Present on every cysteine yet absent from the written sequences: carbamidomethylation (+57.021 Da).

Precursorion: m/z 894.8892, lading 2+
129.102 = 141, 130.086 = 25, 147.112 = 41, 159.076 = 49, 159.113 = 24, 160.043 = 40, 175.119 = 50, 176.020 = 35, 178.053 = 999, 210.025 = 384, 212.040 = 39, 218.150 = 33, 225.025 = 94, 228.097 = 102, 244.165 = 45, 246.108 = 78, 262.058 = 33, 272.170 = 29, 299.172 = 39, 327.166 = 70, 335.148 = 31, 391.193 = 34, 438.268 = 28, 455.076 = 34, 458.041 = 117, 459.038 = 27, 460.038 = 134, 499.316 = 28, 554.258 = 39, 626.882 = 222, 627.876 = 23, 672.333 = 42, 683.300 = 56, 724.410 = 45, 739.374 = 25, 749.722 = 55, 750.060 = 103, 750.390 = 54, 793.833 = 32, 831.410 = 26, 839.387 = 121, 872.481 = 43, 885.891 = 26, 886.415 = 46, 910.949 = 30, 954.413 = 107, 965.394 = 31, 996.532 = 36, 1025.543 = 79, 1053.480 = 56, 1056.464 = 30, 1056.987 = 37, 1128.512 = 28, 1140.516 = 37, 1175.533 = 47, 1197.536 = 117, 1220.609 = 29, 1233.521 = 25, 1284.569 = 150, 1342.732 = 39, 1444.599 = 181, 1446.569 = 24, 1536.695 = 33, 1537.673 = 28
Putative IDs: {"SASVCSGSVDGVEYSER": "99%"}
Elemental formula: C71H113N21O31S | Intensity explained: 26% | Cleavages seen: 13 of 16 | Measured neutral mass: 1787.764 Da
Marked peaks:
129.102 = 141 "?", 130.086 = 25 "?", 147.112 = 41 "?", 159.076 = 49 "b2", 159.113 = 24 "?", 160.043 = 40 "?", 175.119 = 50 "y1", 176.020 = 35 "?", 178.053 = 999 "?", 210.025 = 384 "?", 212.040 = 39 "?", 218.150 = 33 "?", 225.025 = 94 "?", 228.097 = 102 "b3-H2O", 244.165 = 45 "?", 246.108 = 78 "b3", 262.058 = 33 "?", 272.170 = 29 "?", 299.172 = 39 "?", 327.166 = 70 "b4-H2O", 335.148 = 31 "?", 391.193 = 34 "y3", 438.268 = 28 "?", 455.076 = 34 "?", 458.041 = 117 "?", 459.038 = 27 "?", 460.038 = 134 "?", 499.316 = 28 "?", 554.258 = 39 "y4", 626.882 = 222 "?", 627.876 = 23 "?", 672.333 = 42 "?", 683.300 = 56 "y5", 724.410 = 45 "?", 739.374 = 25 "?", 749.722 = 55 "?", 750.060 = 103 "?", 750.390 = 54 "?", 793.833 = 32 "?", 831.410 = 26 "?", 839.387 = 121 "y7", 872.481 = 43 "?", 885.891 = 26 "precursor-H2O^2", 886.415 = 46 "?", 910.949 = 30 "?", 954.413 = 107 "y8", 965.394 = 31 "?", 996.532 = 36 "?", 1025.543 = 79 "?", 1053.480 = 56 "y9", 1056.464 = 30 "?", 1056.987 = 37 "?", 1128.512 = 28 "?", 1140.516 = 37 "y10", 1175.533 = 47 "?", 1197.536 = 117 "y11", 1220.609 = 29 "?", 1233.521 = 25 "?", 1284.569 = 150 "y12", 1342.732 = 39 "?", 1444.599 = 181 "y13", 1446.569 = 24 "?", 1536.695 = 33 "?", 1537.673 = 28 "?"

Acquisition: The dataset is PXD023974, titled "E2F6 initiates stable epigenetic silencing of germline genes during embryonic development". Sample species: Mus musculus. The sample: strain: E14TG2a embryonic stem cells; material: nuclear extract; genotype: control (no tagged E2F6); treatment: anti-HA immunoprecipitation. Spectra were acquired on Q Exactive Plus.